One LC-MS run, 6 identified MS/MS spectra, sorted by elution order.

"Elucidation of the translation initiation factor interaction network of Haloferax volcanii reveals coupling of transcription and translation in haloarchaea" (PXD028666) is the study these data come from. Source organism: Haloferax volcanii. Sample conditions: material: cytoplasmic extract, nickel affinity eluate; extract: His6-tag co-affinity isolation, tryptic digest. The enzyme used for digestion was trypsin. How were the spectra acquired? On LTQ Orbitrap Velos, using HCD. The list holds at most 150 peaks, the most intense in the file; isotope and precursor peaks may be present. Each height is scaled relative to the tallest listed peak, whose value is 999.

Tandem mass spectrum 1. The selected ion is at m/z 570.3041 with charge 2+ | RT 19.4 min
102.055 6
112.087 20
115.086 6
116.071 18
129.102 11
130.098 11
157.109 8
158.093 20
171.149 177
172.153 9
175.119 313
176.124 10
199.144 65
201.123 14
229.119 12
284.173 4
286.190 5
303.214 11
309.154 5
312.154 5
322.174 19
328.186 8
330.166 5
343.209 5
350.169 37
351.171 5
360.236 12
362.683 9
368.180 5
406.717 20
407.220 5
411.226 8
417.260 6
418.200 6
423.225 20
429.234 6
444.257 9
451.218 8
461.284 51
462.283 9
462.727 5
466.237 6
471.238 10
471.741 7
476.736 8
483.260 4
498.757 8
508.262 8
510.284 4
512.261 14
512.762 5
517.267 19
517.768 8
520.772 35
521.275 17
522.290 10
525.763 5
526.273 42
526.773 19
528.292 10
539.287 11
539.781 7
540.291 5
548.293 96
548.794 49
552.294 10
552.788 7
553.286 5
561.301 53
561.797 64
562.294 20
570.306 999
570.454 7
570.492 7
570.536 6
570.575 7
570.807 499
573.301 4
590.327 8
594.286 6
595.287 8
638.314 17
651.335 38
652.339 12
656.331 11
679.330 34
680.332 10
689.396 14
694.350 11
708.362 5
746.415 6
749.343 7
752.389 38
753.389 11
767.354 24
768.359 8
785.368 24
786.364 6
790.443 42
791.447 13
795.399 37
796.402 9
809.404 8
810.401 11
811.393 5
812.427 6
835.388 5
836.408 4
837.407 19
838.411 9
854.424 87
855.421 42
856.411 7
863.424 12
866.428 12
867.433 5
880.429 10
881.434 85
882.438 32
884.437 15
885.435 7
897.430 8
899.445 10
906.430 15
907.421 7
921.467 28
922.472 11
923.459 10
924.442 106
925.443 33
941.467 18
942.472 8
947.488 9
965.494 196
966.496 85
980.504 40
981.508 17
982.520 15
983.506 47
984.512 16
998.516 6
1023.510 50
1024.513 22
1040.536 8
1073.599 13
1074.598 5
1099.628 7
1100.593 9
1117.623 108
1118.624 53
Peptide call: VVETVETGKR, carrying a sodium ion in place of a proton (+21.982 Da) at an undetermined site [90%]
Annotation:
- 175.119: y1 +R
- 303.214: y2 +K
- 360.236: y3 +G
- 461.284: y4 +T
- 590.327: y5 +E
- 689.396: y6 +V
- 790.443: y7 +T
- 941.467: y8 +E[+21.9819]
- 471.238: y8++
- 1040.536: y9 +V
- 520.772: y9++
- 199.144: b2 +VV
- 350.169: b3 +E[+21.9819]
- 451.218: b4 +T
- 679.330: b6 +VE
- 965.494: b9 +TGK
- 157.109: y1-H2O
- 158.093: y1-NH3
- 286.190: y2-NH3
- 343.209: y3-NH3
- 444.257: y4-NH3
- 573.301: y5-NH3
- 923.459: y8-H2O
- 924.442: y8-NH3
- 462.727: y8-NH3++
- 1023.510: y9-NH3
- 512.261: y9-NH3++
- 947.488: b9-H2O
- 171.149: a2
- 322.174: a3
- 423.225: a4
- 651.335: a6
- 561.301: p-H2O++
- 561.797: p-NH3++
- 570.306: p++
- 201.123: TV internal
- 229.119: VE internal
- 312.154: TVE-H2O internal
- 330.166: TVE internal
- 102.055: E immonium
- 112.087: R-NH3 immonium
- 172.153: a2 iso1
- 176.124: y1 iso1
- 351.171: b3 iso1
- 462.283: y4 iso1
- 471.741: y8++ iso1
- 512.762: y9-NH3++ iso1
- 521.275: y9++ iso1
- 562.294: p-NH3++ iso1
- 652.339: a6 iso1
- 680.332: b6 iso1
- 791.447: y7 iso1
- 925.443: y8-NH3 iso1
- 942.472: y8 iso1
- 966.496: b9 iso1
- 1024.513: y9-NH3 iso1

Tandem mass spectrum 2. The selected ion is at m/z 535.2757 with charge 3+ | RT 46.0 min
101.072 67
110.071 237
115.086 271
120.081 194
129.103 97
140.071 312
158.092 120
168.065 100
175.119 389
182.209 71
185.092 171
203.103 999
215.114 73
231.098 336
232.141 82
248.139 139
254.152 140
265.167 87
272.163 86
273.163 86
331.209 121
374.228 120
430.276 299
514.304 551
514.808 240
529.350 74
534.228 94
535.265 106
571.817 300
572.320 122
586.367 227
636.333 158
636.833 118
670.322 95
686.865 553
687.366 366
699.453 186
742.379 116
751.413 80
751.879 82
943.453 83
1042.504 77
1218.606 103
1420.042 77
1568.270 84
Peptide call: TETEDGRDLGVVVGR at M+1 [99%]
Annotation:
- 175.119: y1 +R
- 232.141: y2 +G
- 331.209: y3 +V
- 430.276: y4 +V
- 529.350: y5 +V
- 586.367: y6 +G
- 699.453: y7 +L
- 514.304: y10++ +GRD
- 571.817: y11++ +D
- 636.333: y12++ +E
- 686.865: y13++ +T
- 231.098: b2 +TE
- 158.092: y1-NH3
- 215.114: y2-NH3
- 742.379: y14-H2O++
- 203.103: a2
- 514.808: y10++ iso1
- 572.320: y11++ iso1
- 636.833: y12++ iso1
- 687.366: y13++ iso1

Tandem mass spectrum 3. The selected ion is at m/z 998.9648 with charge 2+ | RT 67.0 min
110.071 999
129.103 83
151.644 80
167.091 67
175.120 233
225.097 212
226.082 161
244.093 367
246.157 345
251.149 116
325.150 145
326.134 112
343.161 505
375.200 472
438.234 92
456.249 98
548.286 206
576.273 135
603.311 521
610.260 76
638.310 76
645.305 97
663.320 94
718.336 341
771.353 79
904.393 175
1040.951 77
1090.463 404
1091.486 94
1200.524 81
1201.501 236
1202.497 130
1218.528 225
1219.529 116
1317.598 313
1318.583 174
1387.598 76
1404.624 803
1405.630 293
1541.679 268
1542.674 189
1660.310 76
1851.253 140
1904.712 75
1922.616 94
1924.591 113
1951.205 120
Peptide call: QDVLHSVQGEADDLDEAR [99%]
Annotation:
- 175.120: y1 +R
- 246.157: y2 +A
- 375.200: y3 +E
- 603.311: y5 +LD
- 718.336: y6 +D
- 904.393: y8 +AD
- 1090.463: y10 +GE
- 1218.528: y11 +Q
- 1317.598: y12 +V
- 1404.624: y13 +S
- 1541.679: y14 +H
- 771.353: y14++
- 244.093: b2 +QD
- 343.161: b3 +V
- 456.249: b4 +L
- 1200.524: y11-H2O
- 1201.501: y11-NH3
- 1387.598: y13-NH3
- 226.082: b2-H2O
- 325.150: b3-H2O
- 326.134: b3-NH3
- 438.234: b4-H2O
- 576.273: b5-NH3
- 663.320: b6-NH3
- 225.097: HS internal
- 251.149: LH internal
- 110.071: H immonium
- 1202.497: y11-NH3 iso1
- 1219.529: y11 iso1
- 1405.630: y13 iso1
- 1542.674: y14 iso1

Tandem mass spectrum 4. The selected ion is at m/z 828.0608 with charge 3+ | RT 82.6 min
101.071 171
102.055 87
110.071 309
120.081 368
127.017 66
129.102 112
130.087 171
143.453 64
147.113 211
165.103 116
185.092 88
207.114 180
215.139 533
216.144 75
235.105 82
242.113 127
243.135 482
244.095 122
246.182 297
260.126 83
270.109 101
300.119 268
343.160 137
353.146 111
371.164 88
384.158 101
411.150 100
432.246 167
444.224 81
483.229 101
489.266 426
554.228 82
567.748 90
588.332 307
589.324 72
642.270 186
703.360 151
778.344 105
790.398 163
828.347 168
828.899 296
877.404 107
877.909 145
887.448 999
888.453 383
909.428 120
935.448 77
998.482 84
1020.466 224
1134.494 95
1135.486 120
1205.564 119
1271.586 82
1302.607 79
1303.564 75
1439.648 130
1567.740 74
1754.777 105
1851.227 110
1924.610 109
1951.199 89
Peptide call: IETGTLNPGDNVSFQPSDVGGEVK with a sodium ion in place of a proton (+21.982 Da) (unlocalised) [90%]
Annotation:
- 147.113: y1 +K
- 246.182: y2 +V
- 432.246: y4 +GE
- 489.266: y5 +G
- 588.332: y6 +V
- 703.360: y7 +D
- 790.398: y8 +S
- 887.448: y9 +P
- 444.224: y9++
- 877.404: y17++
- 243.135: b2 +IE
- 1020.466: b10
- 1134.494: b11 +N
- 129.102: y1-H2O
- 130.087: y1-NH3
- 998.482: y10-NH3
- 1302.607: b13-H2O
- 1303.564: b13-NH3
- 215.139: a2
- 185.092: PS internal
- 242.113: TGT-H2O internal
- 244.095: GGE internal
- 260.126: TGT internal
- 300.119: PSD internal
- 343.160: VGGE internal
- 101.071: Q immonium
- 102.055: E immonium
- 120.081: F immonium
- 216.144: a2 iso1
- 877.909: y17++ iso1
- 888.453: y9 iso1

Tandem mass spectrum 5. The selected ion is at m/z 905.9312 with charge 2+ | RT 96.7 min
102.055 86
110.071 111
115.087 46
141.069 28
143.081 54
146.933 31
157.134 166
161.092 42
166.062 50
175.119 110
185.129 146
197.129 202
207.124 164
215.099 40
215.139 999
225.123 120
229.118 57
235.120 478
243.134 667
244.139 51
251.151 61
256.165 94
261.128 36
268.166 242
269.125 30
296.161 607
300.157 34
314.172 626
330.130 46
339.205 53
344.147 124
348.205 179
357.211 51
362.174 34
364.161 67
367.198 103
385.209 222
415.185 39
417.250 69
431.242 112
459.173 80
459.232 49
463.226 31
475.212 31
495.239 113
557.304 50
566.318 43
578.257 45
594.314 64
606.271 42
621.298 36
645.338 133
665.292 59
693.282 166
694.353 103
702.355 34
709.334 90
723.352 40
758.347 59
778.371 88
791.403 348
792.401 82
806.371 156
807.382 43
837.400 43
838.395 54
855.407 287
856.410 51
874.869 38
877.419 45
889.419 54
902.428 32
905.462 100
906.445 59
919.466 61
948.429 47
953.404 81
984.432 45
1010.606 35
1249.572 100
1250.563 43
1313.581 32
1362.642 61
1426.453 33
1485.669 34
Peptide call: ELAAIDDVEPHLM[+15.9949]VDGA [98%]
Annotation:
- 621.298: y6
- 758.347: y7 +H
- 855.407: y8 +P
- 984.432: y9 +E
- 1313.581: y12 +DDV
- 243.134: b2 +EL
- 314.172: b3 +A
- 385.209: b4 +A
- 694.353: y7-CH4SO
- 791.403: y8-CH4SO
- 837.400: y8-H2O
- 1249.572: y12-CH4SO
- 225.123: b2-H2O
- 296.161: b3-H2O
- 367.198: b4-H2O
- 102.055: a1
- 215.139: a2
- 357.211: a4
- 115.087: AA-CO internal
- 143.081: AA internal
- 157.134: LA-CO internal
- 185.129: LA internal
- 207.124: PH-CO internal
- 229.118: ID internal
- 235.120: PH internal
- 251.151: HL internal
- 256.165: LAA internal
- 261.128: LM[+15.9949] internal
- 300.157: AID internal
- 330.130: DDV internal
- 344.147: IDD internal
- 348.205: PHL internal
- 364.161: EPH internal
- 415.185: AIDD internal
- 459.173: DDVE internal
- 495.239: PHLM[+15.9949] internal
- 709.334: PHLM[+15.9949]VD internal
- 110.071: H immonium
- 244.139: b2 iso1
- 792.401: y8-CH4SO iso1
- 856.410: y8 iso1

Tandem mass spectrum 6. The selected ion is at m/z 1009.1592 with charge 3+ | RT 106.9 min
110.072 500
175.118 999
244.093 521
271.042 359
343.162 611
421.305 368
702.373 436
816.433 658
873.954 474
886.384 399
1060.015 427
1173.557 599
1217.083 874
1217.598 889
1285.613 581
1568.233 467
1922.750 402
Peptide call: QDVLHSVQGEADDLDEARELTLSTIDR [90%]
Annotation:
- 175.118: y1 +R
- 702.373: y12++
- 816.433: y14++ +LD
- 873.954: y15++ +D
- 1060.015: y19++
- 1173.557: y21++ +VQ
- 1217.083: y22++ +S
- 1285.613: y23++ +H
- 244.093: b2 +QD
- 343.162: b3 +V
- 110.072: H immonium